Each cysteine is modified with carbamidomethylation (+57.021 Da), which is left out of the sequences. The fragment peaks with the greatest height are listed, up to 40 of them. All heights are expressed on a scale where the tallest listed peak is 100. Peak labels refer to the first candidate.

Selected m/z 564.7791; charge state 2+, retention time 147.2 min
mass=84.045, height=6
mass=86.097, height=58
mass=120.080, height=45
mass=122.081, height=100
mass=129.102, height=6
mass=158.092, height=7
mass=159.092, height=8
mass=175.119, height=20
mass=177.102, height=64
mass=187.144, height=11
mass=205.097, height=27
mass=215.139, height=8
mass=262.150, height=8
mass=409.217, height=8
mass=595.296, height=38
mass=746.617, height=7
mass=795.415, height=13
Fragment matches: y(1) (175.119), y(3) (409.217), y(4) (595.296), y(6) (795.415), b(2) (205.097), y(1)-NH3 (158.092), a(2) (177.102), imm E-H2O (84.045), imm F (120.080), imm W (159.092)
What it could be:
* GFETVWYAR (99%)
Modified residues: none
Elemental formula: C54H73N13O14
Monoisotopic mass: 1127.5400 Da
Bonds covered: 5 of 8
Observed mass: 1127.544 Da
Stretches of unproven order: G1-F2, T4-V5, Y7-A8

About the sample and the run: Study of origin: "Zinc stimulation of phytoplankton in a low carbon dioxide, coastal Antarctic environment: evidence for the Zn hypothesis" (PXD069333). Sample details: organism: marine phytoplankton community (marine metagenome); material: seawater particulate biomass on GFF filter; setting: coastal Antarctic surface ocean, shipboard incubation. Peptides were produced with trypsin as the protease. Mass spectrometer used: Orbitrap Fusion.